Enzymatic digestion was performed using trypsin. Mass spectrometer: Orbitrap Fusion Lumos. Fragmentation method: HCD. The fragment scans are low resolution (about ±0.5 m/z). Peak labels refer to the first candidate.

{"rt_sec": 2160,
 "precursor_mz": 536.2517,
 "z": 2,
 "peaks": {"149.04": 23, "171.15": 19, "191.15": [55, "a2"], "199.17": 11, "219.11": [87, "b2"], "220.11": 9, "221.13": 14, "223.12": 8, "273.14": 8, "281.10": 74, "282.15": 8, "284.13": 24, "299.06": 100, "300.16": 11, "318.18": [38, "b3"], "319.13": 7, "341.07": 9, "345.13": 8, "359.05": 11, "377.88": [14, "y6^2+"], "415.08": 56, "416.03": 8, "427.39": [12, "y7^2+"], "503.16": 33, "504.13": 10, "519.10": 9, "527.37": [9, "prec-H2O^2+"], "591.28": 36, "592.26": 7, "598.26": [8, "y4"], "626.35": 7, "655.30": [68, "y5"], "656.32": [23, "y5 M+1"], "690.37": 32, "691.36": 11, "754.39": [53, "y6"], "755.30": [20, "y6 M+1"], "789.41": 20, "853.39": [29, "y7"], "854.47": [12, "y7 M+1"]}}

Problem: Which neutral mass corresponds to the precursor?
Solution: Mass (neutral) 1070.489 Da, computed as (m/z − 1.00728) × 2.

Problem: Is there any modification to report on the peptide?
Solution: Yes. To report: oxidation on M6 and oxidation on M7.

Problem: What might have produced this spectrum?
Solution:
* AFVVGM[Oxidation]M[Oxidation]ER (confidence 0.99)

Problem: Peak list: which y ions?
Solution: y4, y5, y6 and y7.